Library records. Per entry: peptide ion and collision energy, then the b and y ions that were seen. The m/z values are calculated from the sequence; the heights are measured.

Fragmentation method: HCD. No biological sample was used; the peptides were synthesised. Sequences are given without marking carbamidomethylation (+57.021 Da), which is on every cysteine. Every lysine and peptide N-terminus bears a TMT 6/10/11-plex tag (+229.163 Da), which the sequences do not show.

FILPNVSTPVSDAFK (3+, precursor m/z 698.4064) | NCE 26
376.276	33	y(1)
490.323	3	b(2)
496.784	85	y(7)++
523.344	50	y(2)
547.308	12	y(8)++
594.381	23	y(3)
603.407	66	b(3)
709.408	22	y(4)
745.906	3	y(12)++
796.440	59	y(5)
814.502	47	b(5)
895.509	11	y(6)
913.571	28	b(6)
992.561	100	y(7)
1000.603	16	b(7)
1093.609	6	y(8)
1101.651	56	b(8)
1180.641	9	y(9)

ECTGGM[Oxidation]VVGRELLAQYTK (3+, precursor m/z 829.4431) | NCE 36
359.213	60	b(1)
376.276	100	y(1)
477.323	59	y(2)
519.243	30	b(2)
620.291	18	b(3)
640.387	62	y(3)
646.818	8	b(10)++
675.901	4	y(9)++
677.313	11	b(4)
704.411	19	y(10)++
711.339	4	b(11)++
734.334	26	b(5)
753.946	12	y(11)++
767.881	5	b(12)++
768.445	50	y(4)
803.480	38	y(12)++
824.423	47	b(13)++
839.482	74	y(5)
881.369	18	b(6)
923.971	7	b(15)++
934.019	6	y(15)++
952.567	59	y(6)
980.438	19	b(7)
984.543	7	y(16)++
1064.558	34	y(17)++
1065.651	23	y(7)
1079.506	18	b(8)
1194.693	22	y(8)

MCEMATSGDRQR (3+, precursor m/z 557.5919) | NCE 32
175.119	22	y(1)
230.143	100	y(3)++
303.178	9	y(2)
316.167	4	y(5)++
359.683	4	y(6)++
361.211	9	b(1)
410.207	9	y(7)++
445.726	4	y(8)++
459.279	9	y(3)
511.246	39	y(9)++
521.241	17	b(2)
650.284	91	b(3)
655.782	26	y(11)++
684.799	22	b(10)++
718.359	9	y(6)
748.828	39	b(11)++
781.324	48	b(4)
819.407	4	y(7)
852.362	35	b(5)
953.409	4	b(6)
1212.490	39	b(9)

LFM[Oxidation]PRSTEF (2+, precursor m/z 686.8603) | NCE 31
166.086	19	y(1)
295.129	6	y(2)
343.254	100	b(1)
396.177	6	y(3)
445.760	28	b(5)++
490.323	49	b(2)
539.799	7	b(7)++
604.321	65	b(8)++
637.358	84	b(3)
736.362	55	y(6)
883.398	11	y(7)
1030.466	42	y(8)

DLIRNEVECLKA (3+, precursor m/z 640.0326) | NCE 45
345.197	100	b(1)
364.237	20	b(4)++
421.258	10	b(5)++
447.313	53	y(2)
458.281	84	b(2)
485.780	30	b(6)++
535.314	7	b(7)++
560.397	20	y(3)
571.365	44	b(3)
599.835	21	b(8)++
674.366	2	y(9)++
679.850	13	b(9)++
720.428	18	y(4)
727.466	4	b(4)
730.908	1	y(10)++
736.392	5	b(10)++
787.450	11	y(11)++
841.509	2	b(5)
849.470	15	y(5)
948.539	6	y(6)
970.552	5	b(6)
1077.581	2	y(7)
1191.624	3	y(8)
1198.663	6	b(8)
1358.694	2	b(9)
1471.778	1	b(10)

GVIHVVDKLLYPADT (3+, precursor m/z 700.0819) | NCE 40
120.066	5	y(1)
235.092	5	y(2)
287.192	4	b(1)
306.130	2	y(3)
318.705	100	b(4)++
368.239	24	b(5)++
386.260	30	b(2)
403.182	19	y(4)
417.774	5	b(6)++
475.287	18	b(7)++
499.344	80	b(3)
566.246	4	y(5)
636.403	27	b(4)
653.916	21	b(8)++
710.458	24	b(9)++
735.471	6	b(5)
767.000	12	b(10)++
834.540	7	b(6)
848.532	2	b(11)++
949.567	7	b(7)

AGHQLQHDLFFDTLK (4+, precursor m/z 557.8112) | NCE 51
120.081	100	imm. F
248.147	11	b(3)++
301.207	10	b(1)
312.177	66	b(4)++
334.521	2	b(7)+++
358.229	28	b(2)
368.719	22	b(5)++
372.863	8	b(8)+++
376.276	81	y(1)
432.748	17	b(6)++
489.360	25	y(2)
495.288	48	b(3)
501.278	5	b(7)++
558.791	25	b(8)++
590.407	9	y(3)
623.346	33	b(4)
624.339	9	y(13)+++
705.434	4	y(4)
736.430	14	b(5)
864.489	13	b(6)

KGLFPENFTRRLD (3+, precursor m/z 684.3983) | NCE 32
134.045	3	y(1)
247.129	4	y(2)
294.218	10	b(1)++
322.728	10	b(2)++
330.693	3	y(5)++
379.270	60	b(3)++
403.230	16	y(3)
404.227	13	y(6)++
452.805	81	b(4)++
461.249	100	y(7)++
501.331	3	b(5)++
565.852	21	b(6)++
574.296	19	y(9)++
587.428	11	b(1)
622.874	19	b(7)++
644.450	5	b(2)
647.831	12	y(10)++
660.379	4	y(5)
696.408	10	b(8)++
704.373	4	y(11)++
732.883	13	y(12)++
746.932	4	b(9)++
757.534	16	b(3)
807.447	5	y(6)
824.982	13	b(10)++
903.033	8	b(11)++
1130.697	11	b(6)
1147.585	7	y(9)

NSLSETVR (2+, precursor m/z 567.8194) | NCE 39
175.119	100	y(1)
274.187	10	y(2)
344.213	25	b(1)
375.235	38	y(3)
431.245	31	b(2)
504.278	5	y(4)
544.329	31	b(3)
591.310	13	y(5)
631.361	35	b(4)
704.394	9	y(6)
760.404	61	b(5)
791.426	21	y(7)
861.452	44	b(6)
960.520	16	b(7)

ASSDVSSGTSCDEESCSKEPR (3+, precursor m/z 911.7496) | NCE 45
175.119	27	y(1)
272.172	62	y(2)
301.207	20	b(1)
388.239	10	b(2)
401.214	2	y(3)
475.271	6	b(3)
546.787	1	y(7)++
590.298	100	b(4)
611.308	1	y(8)++
675.830	2	y(9)++
689.367	21	b(5)
776.399	16	b(6)
863.431	7	b(7)
920.452	8	b(8)
1005.535	2	y(6)
1021.500	3	b(9)
1092.567	7	y(7)
1221.609	5	y(8)
1350.652	3	y(9)
1465.679	2	y(10)

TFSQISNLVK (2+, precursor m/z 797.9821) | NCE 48
331.218	99	b(1)
376.276	95	y(1)
475.344	37	y(2)
478.286	59	b(2)
565.318	68	b(3)
588.428	16	y(3)
693.377	100	b(4)
702.471	9	y(4)
789.503	14	y(5)
806.461	24	b(5)
893.493	17	b(6)
902.587	4	y(6)
1007.536	23	b(7)
1120.620	4	b(8)

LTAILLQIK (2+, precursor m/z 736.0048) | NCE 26
343.254	73	b(1)
376.276	99	y(1)
444.302	30	b(2)
489.360	62	y(2)
515.339	40	b(3)
617.418	100	y(3)
628.423	83	b(4)
730.502	72	y(4)
741.507	92	b(5)
843.586	88	y(5)
854.591	79	b(6)
956.671	34	y(6)
982.650	52	b(7)
1027.708	30	y(7)
1095.734	48	b(8)
1128.755	75	y(8)

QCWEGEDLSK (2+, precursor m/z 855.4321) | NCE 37
358.229	89	b(1)
376.276	85	y(1)
463.308	51	y(2)
518.259	83	b(2)
576.392	100	y(3)
691.419	38	y(4)
704.339	79	b(3)
833.381	59	b(4)
877.483	68	y(6)
890.403	23	b(5)
1006.525	31	y(7)
1019.445	21	b(6)
1134.472	95	b(7)
1192.605	20	y(8)
1247.556	15	b(8)
1334.588	15	b(9)
1352.635	31	y(9)

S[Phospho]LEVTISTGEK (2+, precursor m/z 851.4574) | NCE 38
376.276	98	y(1)
397.169	40	b(1)
505.318	17	y(2)
510.253	2	b(2)
562.340	48	y(3)
639.295	27	b(3)
663.387	37	y(4)
738.364	17	b(4)
750.419	100	y(5)
863.504	37	y(6)
964.551	59	y(7)
1063.620	26	y(8)
1192.662	13	y(9)
1305.746	10	y(10)